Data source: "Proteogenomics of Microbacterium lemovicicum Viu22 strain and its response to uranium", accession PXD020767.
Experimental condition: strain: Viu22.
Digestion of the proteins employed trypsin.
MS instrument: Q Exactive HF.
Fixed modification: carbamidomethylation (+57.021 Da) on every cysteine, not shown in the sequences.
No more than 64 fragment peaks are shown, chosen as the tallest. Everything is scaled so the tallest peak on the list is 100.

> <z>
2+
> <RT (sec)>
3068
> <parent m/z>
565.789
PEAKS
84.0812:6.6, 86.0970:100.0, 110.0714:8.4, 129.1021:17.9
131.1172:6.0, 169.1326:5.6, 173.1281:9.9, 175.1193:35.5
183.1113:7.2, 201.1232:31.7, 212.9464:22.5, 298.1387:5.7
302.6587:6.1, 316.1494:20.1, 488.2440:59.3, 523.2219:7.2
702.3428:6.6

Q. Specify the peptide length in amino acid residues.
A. Its length is 10 residues.

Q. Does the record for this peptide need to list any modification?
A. The answer is no.

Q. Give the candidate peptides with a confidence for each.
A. LSDIVDPTDR
Confidence: 0.99
Alternative assignments: -

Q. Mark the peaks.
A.
Imm-L/I: 86.0970
a2: 173.1281
y1: 175.1193
b2-18: 183.1113
b2: 201.1232
b3-18: 298.1387
b3: 316.1494
y4: 488.2440
y6: 702.3428

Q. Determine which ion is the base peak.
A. The peak at m/z 86.0970 is the ion Imm-L/I, which here means the immonium ion of leucine or isoleucine.